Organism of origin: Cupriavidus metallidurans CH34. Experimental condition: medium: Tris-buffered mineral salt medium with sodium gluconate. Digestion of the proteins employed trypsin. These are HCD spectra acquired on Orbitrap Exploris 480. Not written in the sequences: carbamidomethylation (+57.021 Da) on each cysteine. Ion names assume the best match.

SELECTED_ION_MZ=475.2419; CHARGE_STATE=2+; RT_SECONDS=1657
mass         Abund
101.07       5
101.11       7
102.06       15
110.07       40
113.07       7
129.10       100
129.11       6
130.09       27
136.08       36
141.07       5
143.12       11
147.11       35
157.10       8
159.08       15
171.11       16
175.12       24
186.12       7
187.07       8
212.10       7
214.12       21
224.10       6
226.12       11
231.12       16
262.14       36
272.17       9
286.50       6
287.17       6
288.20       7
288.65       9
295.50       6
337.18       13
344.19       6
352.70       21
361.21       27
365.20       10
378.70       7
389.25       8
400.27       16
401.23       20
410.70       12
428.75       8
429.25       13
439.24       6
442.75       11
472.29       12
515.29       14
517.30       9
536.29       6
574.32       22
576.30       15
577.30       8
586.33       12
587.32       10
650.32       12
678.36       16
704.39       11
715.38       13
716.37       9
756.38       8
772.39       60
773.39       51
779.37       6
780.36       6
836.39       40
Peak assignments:
y_1: 175.12
y_2: 288.20
y_3: 389.25
y_4: 536.29
y_5: 650.32
y_6: 779.37
y_7: 836.39
b_2: 171.11
y_4-CH4SO: 472.29
y_5-CH4SO: 586.33
y_7-CH4SO: 772.39
a_2: 143.12
imm E: 102.06
imm R: 129.11
Possible identities:
- IGENM[Oxidation]TIR [0.90]
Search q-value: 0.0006; Taxon: Cupriavidus metallidurans